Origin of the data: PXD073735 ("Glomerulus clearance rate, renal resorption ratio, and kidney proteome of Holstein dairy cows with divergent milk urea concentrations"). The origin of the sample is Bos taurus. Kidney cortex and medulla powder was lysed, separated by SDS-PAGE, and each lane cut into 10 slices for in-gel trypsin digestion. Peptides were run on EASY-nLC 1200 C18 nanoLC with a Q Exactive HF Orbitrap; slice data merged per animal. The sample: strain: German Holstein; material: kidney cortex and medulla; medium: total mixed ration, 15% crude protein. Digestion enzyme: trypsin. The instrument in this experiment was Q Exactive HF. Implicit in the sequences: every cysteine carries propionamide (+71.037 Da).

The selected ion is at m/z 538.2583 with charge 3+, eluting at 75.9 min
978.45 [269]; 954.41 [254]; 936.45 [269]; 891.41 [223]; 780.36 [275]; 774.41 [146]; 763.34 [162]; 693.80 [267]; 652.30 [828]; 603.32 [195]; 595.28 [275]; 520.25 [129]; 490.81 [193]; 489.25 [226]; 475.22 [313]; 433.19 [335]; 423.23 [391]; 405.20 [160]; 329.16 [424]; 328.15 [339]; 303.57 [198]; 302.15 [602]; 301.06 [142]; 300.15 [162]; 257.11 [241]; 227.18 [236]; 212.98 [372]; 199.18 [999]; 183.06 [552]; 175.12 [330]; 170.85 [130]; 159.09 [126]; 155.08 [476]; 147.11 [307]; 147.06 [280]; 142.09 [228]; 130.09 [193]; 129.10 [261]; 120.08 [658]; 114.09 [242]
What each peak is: y1 (175.12); y3 (423.23); y6 (652.30); y7 (780.36); y8 (954.41); y12²⁺ (693.80); b2 (227.18); y4-H2O (520.25); y7-NH3 (763.34); a2 (199.18); int(PGF) (302.15); int(PGFM) (433.19); immonium F (120.08)
Call: IIPGFMCQGGDFTR
Probability: 0.99
Modified residues: only the fixed ones | Molecular formula: C71H109N19O20S2 | Calculated mass: 1611.7538 Da | Error: -0.4 ppm | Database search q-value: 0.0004 | Stretches of unproven order: P3-M6, G9-D11, F12-T13